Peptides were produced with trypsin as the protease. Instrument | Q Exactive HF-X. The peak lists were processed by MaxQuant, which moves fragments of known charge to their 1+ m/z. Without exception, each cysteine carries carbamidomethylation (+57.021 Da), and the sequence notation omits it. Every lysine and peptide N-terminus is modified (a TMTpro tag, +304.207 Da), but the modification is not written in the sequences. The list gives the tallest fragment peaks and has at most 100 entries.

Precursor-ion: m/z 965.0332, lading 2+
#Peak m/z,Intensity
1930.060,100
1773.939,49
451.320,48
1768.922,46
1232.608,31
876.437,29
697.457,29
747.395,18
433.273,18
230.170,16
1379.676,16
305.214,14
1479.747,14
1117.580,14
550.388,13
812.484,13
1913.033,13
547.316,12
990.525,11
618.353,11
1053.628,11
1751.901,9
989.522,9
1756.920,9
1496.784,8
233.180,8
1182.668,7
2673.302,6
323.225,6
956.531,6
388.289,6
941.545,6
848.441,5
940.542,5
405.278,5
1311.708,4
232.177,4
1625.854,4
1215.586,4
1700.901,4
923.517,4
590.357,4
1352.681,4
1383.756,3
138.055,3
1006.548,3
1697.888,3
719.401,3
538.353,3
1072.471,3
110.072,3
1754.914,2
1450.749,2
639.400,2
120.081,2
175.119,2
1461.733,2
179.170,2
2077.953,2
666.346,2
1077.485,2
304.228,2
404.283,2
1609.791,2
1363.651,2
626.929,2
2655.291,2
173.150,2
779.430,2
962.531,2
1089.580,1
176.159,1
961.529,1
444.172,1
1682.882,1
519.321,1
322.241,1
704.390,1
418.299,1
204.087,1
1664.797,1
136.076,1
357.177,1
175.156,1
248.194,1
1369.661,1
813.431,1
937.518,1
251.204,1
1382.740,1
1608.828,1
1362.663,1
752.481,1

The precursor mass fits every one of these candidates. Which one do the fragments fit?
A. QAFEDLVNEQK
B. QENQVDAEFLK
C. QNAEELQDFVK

QNAEELQDFVK, listed as C. Match counts for b and y ions: 3 for A, 3 for B and 19 for C.

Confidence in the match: near certain, 99%
Fragment ions: 451.320 y1, 550.388 y2, 697.457 y3, 812.484 y4, 940.542 y5, 1053.628 y6, 1182.668 y7, 1311.708 y8, 1382.740 y9, 1496.784 y10, 433.273 b1, 547.316 b2, 618.353 b3, 747.395 b4, 876.437 b5, 989.522 b6, 1117.580 b7, 1232.608 b8, 1379.676 b9, 923.517 y5-NH3, 1215.586 b8-NH3, 405.278 a1, 519.321 a2, 590.357 a3, 719.401 a4, 848.441 a5, 961.529 a6, 1089.580 a7, 357.177 int LQD, 444.172 int NAEE, 120.081 F immonium, 305.214 cleaved tag, 962.531 a6 13C, 990.525 b6 13C